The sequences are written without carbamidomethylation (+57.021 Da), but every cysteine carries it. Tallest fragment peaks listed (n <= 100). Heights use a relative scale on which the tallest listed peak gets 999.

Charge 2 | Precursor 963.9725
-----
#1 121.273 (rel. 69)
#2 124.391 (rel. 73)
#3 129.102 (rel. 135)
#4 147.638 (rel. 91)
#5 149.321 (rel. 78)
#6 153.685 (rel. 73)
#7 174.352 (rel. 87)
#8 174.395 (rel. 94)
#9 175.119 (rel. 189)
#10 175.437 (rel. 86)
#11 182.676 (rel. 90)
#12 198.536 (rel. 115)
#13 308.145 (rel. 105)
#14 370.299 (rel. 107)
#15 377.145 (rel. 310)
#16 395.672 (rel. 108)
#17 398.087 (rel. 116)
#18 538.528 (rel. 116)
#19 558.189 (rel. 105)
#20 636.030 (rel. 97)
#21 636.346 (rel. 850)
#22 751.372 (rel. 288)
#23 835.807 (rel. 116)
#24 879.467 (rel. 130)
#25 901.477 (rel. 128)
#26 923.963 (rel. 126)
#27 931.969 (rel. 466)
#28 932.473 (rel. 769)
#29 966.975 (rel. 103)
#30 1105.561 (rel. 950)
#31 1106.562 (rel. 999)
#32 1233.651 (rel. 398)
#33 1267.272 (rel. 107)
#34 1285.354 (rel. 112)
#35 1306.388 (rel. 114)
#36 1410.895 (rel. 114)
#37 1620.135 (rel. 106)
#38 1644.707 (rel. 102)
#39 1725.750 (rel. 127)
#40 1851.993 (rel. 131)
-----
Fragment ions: 175.119 (y1); 377.145 (b3); 636.346 (y5); 751.372 (y6); 879.467 (y7); 931.969 (precursor-CH4SO^2+); 932.473 (precursor-CH4SO^2+ M+1); 1105.561 (y9); 1106.562 (y9 M+1); 1233.651 (y10)
Candidate peptides:
* FNDM(ox)AVKPEKDGKFER | fairly confident, 90%
PTMs: oxidation on M4
Molecular formula: C84H131N23O27S
Monoisotopic mass: 1925.9305 Da
Precursor error: -0.1 ppm
Bonds covered: 7 of 15
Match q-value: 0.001
Precursor neutral mass: 1925.930 Da

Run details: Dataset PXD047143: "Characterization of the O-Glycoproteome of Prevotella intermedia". Organism: Prevotella intermedia ATCC 25611 = DSM 20706. Cleaved with trypsin. Analysis was carried out on Orbitrap Fusion Lumos.